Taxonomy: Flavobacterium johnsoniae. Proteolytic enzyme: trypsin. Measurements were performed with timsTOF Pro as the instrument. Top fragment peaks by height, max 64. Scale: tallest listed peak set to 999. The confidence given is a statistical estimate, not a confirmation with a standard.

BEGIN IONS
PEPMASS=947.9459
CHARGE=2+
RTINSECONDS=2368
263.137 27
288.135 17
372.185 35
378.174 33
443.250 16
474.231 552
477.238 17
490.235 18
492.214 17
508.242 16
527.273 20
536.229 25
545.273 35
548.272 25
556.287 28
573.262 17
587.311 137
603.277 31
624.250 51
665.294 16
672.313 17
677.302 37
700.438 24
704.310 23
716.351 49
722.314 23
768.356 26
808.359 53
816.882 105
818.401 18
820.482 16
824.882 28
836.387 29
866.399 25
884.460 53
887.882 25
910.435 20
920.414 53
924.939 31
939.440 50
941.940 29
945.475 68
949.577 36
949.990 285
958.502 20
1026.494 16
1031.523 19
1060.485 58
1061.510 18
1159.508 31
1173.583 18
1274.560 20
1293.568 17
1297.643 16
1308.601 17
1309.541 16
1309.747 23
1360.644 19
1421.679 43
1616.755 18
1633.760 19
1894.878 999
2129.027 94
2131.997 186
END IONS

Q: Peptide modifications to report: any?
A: Yes, namely deamidation on N3.

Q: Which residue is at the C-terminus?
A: R (arginine).

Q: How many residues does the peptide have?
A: The peptide is 16 residues long.

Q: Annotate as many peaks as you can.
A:
1894.878  parent
474.231  y4
587.311  y5
816.882  y14^2
945.475  y8
1060.485  y9
808.359  y14-NH3^2
939.440  parent-NH3^2
716.351  y6
1421.679  b12
263.137  b2
866.399  y15^2
536.229  b5
722.314  b6
704.310  b6-H2O
1173.583  y10
508.242  a5

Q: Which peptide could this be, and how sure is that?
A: YVN(deam)GTWLDQTEIPSDR
Probability: 0.90

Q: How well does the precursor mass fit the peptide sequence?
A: Compared with the calculated m/z (947.9445), the error amounts to +1.5 ppm.

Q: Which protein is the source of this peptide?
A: Endothelin-converting enzyme/putative endopeptidase (SAMN05444388_108136, A0A1M5RHI3), residues 63 to 78.